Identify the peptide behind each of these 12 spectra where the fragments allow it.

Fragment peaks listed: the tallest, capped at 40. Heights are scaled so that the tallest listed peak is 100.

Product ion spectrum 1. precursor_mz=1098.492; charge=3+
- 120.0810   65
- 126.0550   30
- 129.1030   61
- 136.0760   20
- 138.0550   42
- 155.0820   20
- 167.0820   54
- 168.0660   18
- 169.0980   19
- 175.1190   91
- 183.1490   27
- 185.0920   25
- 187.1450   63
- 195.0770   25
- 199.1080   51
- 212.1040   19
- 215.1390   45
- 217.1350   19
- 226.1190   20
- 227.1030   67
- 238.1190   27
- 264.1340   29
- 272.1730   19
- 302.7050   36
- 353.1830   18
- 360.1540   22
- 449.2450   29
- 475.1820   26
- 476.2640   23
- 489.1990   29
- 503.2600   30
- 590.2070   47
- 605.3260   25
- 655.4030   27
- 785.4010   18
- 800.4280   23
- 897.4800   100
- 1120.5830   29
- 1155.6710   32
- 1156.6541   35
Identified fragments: y1 at 175.1190, y4 at 503.2600, y7 at 800.4280, y8 at 897.4800, y8++ at 449.2450, b2 at 215.1390, y11-H3PO4 at 1120.5830, y16-H3PO4++ at 785.4010, a2 at 187.1450, internal ASPP at 353.1830, internal PFD at 360.1540, internal PFDD at 475.1820, internal PFDDD at 590.2070, immonium F at 120.0810
Hits:
#1 TLSS(ph)PFDDDIPSIASPPPGTPGS(ph)PPTVNVDR - 0.20
#2 TLSSPFDDDIPSIAS(ph)PPPGTPGS(ph)PPTVNVDR - 0.15
#3 TLS(ph)SPFDDDIPSIASPPPGTPGS(ph)PPTVNVDR - 0.05
Localization is not certain.

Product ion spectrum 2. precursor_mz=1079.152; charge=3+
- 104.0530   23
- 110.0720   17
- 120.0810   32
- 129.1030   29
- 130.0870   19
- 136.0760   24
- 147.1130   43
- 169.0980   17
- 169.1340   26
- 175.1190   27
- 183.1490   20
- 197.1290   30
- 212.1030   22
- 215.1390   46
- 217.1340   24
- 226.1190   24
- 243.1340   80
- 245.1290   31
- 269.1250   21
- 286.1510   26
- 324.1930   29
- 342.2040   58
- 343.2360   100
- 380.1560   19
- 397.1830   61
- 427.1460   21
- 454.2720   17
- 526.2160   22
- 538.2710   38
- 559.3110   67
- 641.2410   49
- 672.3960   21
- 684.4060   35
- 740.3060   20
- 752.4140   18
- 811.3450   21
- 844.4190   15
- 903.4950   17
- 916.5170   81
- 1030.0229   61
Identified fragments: y1 at 147.1130, y3 at 343.2360, y5 at 559.3110, y6 at 672.3960, y8 at 916.5170, b2 at 243.1340, b3 at 342.2040, y1-H2O at 129.1030, y1-NH3 at 130.0870, y4-H2O at 454.2720, b3-H2O at 324.1930, a2 at 215.1390, internal PV-CO at 169.1340, internal PV at 197.1290, internal PN at 212.1030, internal PF-CO at 217.1340, internal QP at 226.1190, internal PF at 245.1290, internal PNG at 269.1250, internal PNGQ at 397.1830, immonium M at 104.0530, immonium F at 120.0810
Hits:
#1 EIVMPNGQPLAGNGAADGDS(ph)DTEPFISEPVK - 0.35
#2 EIVMPNGQPLAGNGAADGDSDT(ph)EPFISEPVK - 0.25
Localization is not certain.

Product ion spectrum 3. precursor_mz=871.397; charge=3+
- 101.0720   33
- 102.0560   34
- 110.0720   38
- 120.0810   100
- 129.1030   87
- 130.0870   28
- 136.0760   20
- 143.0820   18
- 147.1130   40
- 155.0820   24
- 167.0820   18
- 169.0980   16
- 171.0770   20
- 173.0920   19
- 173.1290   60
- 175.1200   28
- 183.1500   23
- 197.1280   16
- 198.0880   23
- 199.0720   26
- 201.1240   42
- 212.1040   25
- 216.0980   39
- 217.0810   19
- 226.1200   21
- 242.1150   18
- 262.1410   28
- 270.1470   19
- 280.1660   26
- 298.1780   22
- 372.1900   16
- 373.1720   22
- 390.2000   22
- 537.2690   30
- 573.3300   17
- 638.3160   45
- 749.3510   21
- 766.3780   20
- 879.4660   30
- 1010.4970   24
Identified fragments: y1 at 147.1130, y2 at 262.1410, y3 at 390.2000, y4 at 537.2690, y5 at 638.3160, y6 at 766.3780, y7 at 879.4660, y8 at 1010.4970, b2 at 201.1240, y1-H2O at 129.1030, y1-NH3 at 130.0870, y3-H2O at 372.1900, y3-NH3 at 373.1720, y6-NH3 at 749.3510, b3-H2O at 270.1470, a2 at 173.1290, internal AA at 143.0820, internal TA-H2O at 155.0820, internal TA at 173.0920, internal SE-H2O at 199.0720, internal SE at 217.0810, immonium Q at 101.0720, immonium E at 102.0560, immonium F at 120.0810
Hits:
#1 SLSTTSSITASEAAS(ph)QMLQTFQDK - 0.50
#2 SLS(ph)TTSSITASEAASQMLQTFQDK - 0.10
#3 SLSTTS(ph)SITASEAASQMLQTFQDK - 0.05
#4 SLSTTSS(ph)ITASEAASQMLQTFQDK - 0.05
Localization is not certain.

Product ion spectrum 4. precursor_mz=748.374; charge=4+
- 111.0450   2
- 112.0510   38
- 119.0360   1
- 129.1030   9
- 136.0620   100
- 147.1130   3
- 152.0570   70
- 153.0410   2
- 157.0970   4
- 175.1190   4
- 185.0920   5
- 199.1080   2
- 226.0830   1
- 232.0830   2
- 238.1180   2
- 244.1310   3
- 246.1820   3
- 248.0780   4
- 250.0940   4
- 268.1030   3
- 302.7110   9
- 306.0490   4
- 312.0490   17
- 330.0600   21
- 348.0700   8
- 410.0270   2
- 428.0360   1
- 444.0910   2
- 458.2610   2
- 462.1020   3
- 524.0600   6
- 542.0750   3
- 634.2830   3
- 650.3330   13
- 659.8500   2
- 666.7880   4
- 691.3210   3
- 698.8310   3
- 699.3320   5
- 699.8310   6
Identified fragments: y1 at 147.1130, y2 at 246.1820, y4 at 458.2610, b2 at 185.0920, y1-H2O at 129.1030, b13-H2O++ at 691.3210, a2 at 157.0970
Hits:
#1 SPVQQTKPS(ph)PAPTSTTADSKVESKPDVK - 0.20
#2 SPVQQTKPSPAPTSTTADSKVES(ph)KPDVK - 0.10
#3 SPVQQTKPSPAPTSTTADS(ph)KVESKPDVK - 0.05
#4 SPVQQTKPSPAPTS(ph)TTADSKVESKPDVK - 0.05
Localization is not certain.

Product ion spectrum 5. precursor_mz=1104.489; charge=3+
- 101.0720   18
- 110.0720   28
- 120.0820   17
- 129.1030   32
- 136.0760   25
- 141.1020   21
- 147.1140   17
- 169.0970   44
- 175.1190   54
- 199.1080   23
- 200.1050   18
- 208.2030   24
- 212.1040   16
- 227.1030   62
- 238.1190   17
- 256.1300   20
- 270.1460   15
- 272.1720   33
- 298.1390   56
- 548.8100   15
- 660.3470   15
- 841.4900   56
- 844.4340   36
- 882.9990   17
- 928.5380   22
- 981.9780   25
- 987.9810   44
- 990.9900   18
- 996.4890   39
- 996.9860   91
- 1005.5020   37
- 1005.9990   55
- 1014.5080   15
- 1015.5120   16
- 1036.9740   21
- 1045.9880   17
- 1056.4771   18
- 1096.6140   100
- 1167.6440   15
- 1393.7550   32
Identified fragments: y1 at 175.1190, y9 at 841.4900, y12 at 1096.6140, y12++ at 548.8100, y13 at 1167.6440, y15 at 1393.7550, internal PAS-H2O at 238.1190, internal PAS at 256.1300, internal PEA at 298.1390, immonium Q at 101.0720, immonium H at 110.0720, immonium Y at 136.0760
Hits:
#1 GLELHAT(ph)GGSAS(ph)QEQYEPEAPASPAGGISALR - 0.15
#2 GLELHAT(ph)GGS(ph)ASQEQYEPEAPASPAGGISALR - 0.15
#3 GLELHATGGS(ph)AS(ph)QEQYEPEAPASPAGGISALR - 0.15
Localization is not certain.

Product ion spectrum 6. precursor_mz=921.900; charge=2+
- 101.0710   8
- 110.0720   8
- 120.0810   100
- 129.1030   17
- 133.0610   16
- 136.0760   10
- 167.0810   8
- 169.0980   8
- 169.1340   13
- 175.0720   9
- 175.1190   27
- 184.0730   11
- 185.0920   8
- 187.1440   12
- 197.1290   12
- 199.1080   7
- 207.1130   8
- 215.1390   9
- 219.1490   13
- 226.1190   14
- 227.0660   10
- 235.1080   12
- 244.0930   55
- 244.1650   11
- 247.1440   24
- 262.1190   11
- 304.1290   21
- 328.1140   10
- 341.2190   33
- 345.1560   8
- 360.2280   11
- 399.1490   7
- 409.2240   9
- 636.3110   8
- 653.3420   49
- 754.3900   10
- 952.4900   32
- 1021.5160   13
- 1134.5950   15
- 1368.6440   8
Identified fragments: y1 at 175.1190, y3 at 409.2240, y5 at 653.3420, y6 at 754.3900, y8 at 952.4900, b2 at 175.0720, y5-NH3 at 636.3110, y9-H3PO4 at 1021.5160, y10-H3PO4 at 1134.5950, b3-H2O at 304.1290, internal PT at 199.1080, internal SF-CO at 207.1130, internal SF at 235.1080, immonium F at 120.0810
Hits:
#1 SSFSSDLS(ph)PTTPFSFR - 0.99

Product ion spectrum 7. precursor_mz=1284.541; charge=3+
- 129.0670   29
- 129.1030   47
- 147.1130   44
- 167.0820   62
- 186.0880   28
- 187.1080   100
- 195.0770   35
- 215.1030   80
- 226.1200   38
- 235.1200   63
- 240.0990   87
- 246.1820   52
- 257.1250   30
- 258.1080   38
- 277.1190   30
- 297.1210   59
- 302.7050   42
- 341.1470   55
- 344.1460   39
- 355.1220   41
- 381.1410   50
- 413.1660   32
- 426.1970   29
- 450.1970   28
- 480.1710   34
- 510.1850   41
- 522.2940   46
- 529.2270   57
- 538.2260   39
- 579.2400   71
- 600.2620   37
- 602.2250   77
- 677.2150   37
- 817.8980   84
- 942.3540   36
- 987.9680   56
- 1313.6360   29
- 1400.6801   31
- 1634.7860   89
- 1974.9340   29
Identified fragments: y1 at 147.1130, y2 at 246.1820, y4 at 522.2940, y11 at 1313.6360, y12 at 1400.6801, y14 at 1634.7860, y14++ at 817.8980, y17 at 1974.9340, y17++ at 987.9680, b2 at 215.1030, b3 at 344.1460, b5 at 529.2270, b6 at 600.2620, y1-H2O at 129.1030, a2 at 187.1080, internal GAP at 226.1200, internal QGA at 257.1250, internal DPQ at 341.1470, internal PGEE at 413.1660, internal PQM(ox)ND at 602.2250, internal PS(ph)PGEE at 677.2150
Hits:
#1 DVEQGAPS(ph)PGEEPQM(ox)NDPQDPHSSGLNQYEFEVK - 0.90

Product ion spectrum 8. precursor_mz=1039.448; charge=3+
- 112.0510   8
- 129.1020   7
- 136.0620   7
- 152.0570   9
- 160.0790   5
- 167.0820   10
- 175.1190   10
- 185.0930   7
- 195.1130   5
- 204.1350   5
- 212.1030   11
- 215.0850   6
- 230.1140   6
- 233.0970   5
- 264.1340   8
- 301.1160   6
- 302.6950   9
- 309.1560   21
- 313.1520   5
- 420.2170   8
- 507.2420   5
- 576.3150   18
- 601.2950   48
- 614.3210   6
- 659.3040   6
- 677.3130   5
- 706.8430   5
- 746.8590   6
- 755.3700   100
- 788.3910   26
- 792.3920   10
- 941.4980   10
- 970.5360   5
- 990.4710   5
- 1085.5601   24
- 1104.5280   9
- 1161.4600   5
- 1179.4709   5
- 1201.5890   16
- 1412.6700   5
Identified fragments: y1 at 175.1190, y8 at 792.3920, y11 at 1104.5280, y12 at 1201.5890, y12++ at 601.2950, y14 at 1412.6700, y14++ at 706.8430, y15++ at 755.3700, y15-NH3++ at 746.8590, internal PS-H2O at 167.0820, internal PS at 185.0930, internal PP at 195.1130, internal PN at 212.1030, internal TM-H2O at 215.0850, internal TM at 233.0970, internal PPN at 309.1560, internal PTN at 313.1520
Hits:
#1 ALATS(ph)TMSS(ph)PENSAVPPNPPTNPSSASTSR - 0.15
#2 ALAT(ph)STMSS(ph)PENSAVPPNPPTNPSSASTSR - 0.10
#3 ALATSTMS(ph)S(ph)PENSAVPPNPPTNPSSASTSR - 0.05
#4 ALATSTMSS(ph)PENS(ph)AVPPNPPTNPSSASTSR - 0.05
Localization is not certain.

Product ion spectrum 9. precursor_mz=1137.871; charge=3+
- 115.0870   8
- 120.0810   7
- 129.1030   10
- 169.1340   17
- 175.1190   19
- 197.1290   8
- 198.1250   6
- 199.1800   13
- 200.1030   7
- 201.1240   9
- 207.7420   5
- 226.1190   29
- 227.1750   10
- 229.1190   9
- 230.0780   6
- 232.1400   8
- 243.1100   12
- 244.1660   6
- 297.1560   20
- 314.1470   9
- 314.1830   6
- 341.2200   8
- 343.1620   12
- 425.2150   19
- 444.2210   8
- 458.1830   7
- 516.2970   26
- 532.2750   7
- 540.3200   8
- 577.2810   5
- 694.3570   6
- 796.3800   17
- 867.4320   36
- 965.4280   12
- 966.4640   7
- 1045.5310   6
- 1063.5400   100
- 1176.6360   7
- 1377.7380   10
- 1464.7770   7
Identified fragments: y1 at 175.1190, y8 at 796.3800, y9 at 867.4320, y11 at 1063.5400, y11++ at 532.2750, y12 at 1176.6360, b2 at 227.1750, b3 at 341.2200, b5 at 540.3200, y9-H2O++ at 425.2150, y11-H2O at 1045.5310, y14-H2O++ at 694.3570, a2 at 199.1800, internal PV-CO at 169.1340, internal PV at 197.1290, internal QA at 200.1030, internal EV-CO at 201.1240, internal EV at 229.1190, internal ND at 230.0780, internal NQ at 243.1100, internal NQA at 314.1470, internal DIN at 343.1620
Hits:
#1 IINQAAEAEVKSDS(ph)EIDINDIPVAGTSTTSSR - 0.45
#2 IINQAAEAEVKS(ph)DSEIDINDIPVAGTSTTSSR - 0.45
Localization is not certain.

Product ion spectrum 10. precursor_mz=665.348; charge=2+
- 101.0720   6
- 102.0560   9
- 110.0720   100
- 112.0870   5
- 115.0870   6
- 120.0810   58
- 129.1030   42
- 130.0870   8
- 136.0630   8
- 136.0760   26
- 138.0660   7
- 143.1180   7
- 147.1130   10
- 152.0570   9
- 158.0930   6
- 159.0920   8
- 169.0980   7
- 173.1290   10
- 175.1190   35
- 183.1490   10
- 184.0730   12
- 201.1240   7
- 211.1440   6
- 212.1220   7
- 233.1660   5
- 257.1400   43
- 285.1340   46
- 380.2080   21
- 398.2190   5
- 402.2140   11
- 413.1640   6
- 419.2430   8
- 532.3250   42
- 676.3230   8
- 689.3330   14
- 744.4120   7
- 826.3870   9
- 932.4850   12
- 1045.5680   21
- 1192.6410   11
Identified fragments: y1 at 175.1190, y3 at 419.2430, y4 at 532.3250, y6 at 744.4120, y8 at 932.4850, y9 at 1045.5680, y10 at 1192.6410, b2 at 285.1340, b3 at 398.2190, y1-NH3 at 158.0930, y3-NH3 at 402.2140, b3-H2O at 380.2080, a2 at 257.1400, internal IS-CO at 173.1290, internal LP-CO at 183.1490, internal IS at 201.1240, internal LP at 211.1440, immonium H at 110.0720, immonium R-NH3 at 112.0870, immonium F at 120.0810
Hits:
#1 HFISTPDLPFR - 0.99

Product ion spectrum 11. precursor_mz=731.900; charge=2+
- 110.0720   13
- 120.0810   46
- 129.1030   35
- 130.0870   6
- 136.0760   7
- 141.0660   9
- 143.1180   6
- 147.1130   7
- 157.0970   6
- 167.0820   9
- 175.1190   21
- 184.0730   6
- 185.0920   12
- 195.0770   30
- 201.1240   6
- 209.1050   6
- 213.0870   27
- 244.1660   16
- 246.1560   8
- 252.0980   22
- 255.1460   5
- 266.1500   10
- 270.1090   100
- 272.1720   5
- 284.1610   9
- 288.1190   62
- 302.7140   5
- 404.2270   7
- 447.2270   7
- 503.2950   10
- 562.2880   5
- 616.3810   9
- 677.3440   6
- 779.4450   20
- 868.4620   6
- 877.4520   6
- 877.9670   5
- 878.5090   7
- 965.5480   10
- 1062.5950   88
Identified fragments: y1 at 175.1190, y2 at 246.1560, y4 at 404.2270, y5 at 503.2950, y6 at 616.3810, y7 at 779.4450, y8 at 878.5090, y9 at 965.5480, y10 at 1062.5950, b3 at 288.1190, b2-H2O at 213.0870, b3-H2O at 270.1090, internal PS-CO at 157.0970, internal PS-H2O at 167.0820, internal PS at 185.0920, internal PSV-H2O at 266.1500, internal PSV at 284.1610, internal PSVY at 447.2270, immonium Y at 136.0760
Hits:
#1 (ac)-STGLPSVYIVSAAR - 0.99

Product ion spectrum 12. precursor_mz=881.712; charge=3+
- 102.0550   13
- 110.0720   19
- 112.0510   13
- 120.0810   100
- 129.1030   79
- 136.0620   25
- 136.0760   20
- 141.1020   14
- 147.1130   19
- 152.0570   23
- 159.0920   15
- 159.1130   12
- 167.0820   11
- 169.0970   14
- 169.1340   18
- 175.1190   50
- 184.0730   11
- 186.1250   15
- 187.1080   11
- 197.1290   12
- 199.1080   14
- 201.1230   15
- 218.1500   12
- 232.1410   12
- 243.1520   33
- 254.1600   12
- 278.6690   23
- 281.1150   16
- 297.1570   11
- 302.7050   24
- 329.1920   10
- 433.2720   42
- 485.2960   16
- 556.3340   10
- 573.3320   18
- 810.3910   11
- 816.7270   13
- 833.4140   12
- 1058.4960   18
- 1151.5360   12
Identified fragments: y1 at 175.1190, y4 at 485.2960, y4++ at 243.1520, y5 at 556.3340, y5++ at 278.6690, y8++ at 433.2720, y11-H3PO4++ at 573.3320, immonium E at 102.0550, immonium W at 159.0920
Hits:
#1 KWDEEEEESS(ph)APNS(ph)PVLAPGRR - 0.30
#2 KWDEEEEES(ph)SAPNS(ph)PVLAPGRR - 0.30
Localization is not certain.

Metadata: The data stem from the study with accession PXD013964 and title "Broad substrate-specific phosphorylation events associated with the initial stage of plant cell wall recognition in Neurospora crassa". The material is from Neurospora crassa. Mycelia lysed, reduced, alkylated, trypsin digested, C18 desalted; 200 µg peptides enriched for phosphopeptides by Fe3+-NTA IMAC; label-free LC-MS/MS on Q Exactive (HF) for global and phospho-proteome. Proteins were digested with trypsin.